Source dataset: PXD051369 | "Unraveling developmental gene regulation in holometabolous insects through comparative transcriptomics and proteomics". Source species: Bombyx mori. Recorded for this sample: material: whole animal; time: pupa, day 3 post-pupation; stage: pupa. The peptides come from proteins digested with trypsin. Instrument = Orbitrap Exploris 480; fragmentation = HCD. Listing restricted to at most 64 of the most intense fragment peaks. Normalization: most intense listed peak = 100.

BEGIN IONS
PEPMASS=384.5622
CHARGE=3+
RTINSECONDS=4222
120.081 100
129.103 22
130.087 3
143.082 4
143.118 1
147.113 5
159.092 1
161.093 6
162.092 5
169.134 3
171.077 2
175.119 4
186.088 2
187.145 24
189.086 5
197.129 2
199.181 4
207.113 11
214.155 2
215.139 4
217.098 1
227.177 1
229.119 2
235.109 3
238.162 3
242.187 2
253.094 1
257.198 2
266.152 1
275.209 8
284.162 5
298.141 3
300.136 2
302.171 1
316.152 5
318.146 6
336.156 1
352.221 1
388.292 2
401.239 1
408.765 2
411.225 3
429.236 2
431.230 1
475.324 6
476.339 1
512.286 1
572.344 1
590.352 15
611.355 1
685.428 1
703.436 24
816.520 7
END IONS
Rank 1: FSTIIDSLKK (0.99)
PTMs: none
Elemental formula: C53H90N12O16
Calculated monoisotopic mass: 1150.6598 Da
Error: +4.3 ppm
Share of listed intensity explained: 89%
Bond coverage: 8 of 9
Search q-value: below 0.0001
From protein: Serpin domain-containing protein (693100, A0A8R2QXL9)
Position in protein: 143-152
Protein's organism: Bombyx mori
Neutral mass: 1150.665 Da
Residues the ladder does not order: F1-S2
Peak assignments:
| m/z | ion |
|---|---|
| 120.08 | imm F |
| 129.10 | y1-H2O |
| 130.09 | y1-NH3 |
| 147.11 | y1 |
| 161.09 | internal ST-CO |
| 171.08 | internal ST-H2O |
| 187.15 | internal TI-CO |
| 189.09 | internal ST |
| 197.13 | internal TI-H2O |
| 199.18 | internal II-CO |
| 207.11 | a2 |
| 215.14 | internal TI |
| 217.10 | b2-H2O |
| 227.18 | internal II |
| 229.12 | internal ID |
| 235.11 | b2 |
| 242.19 | internal LK |
| 257.20 | y2-H2O |
| 275.21 | y2 |
| 284.16 | internal STI-H2O |
| 298.14 | internal IDS-H2O |
| 302.17 | internal STI |
| 316.15 | internal IDS |
| 318.15 | b3-H2O |
| 336.16 | b3 |
| 352.22 | y6 2+ |
| 388.29 | y3 |
| 408.77 | y7 2+ |
| 429.24 | internal IIDS |
| 431.23 | b4-H2O |
| 475.32 | y4 |
| 572.34 | y5-H2O |
| 590.35 | y5 |
| 685.43 | y6-H2O |
| 703.44 | y6 |
| 816.52 | y7 |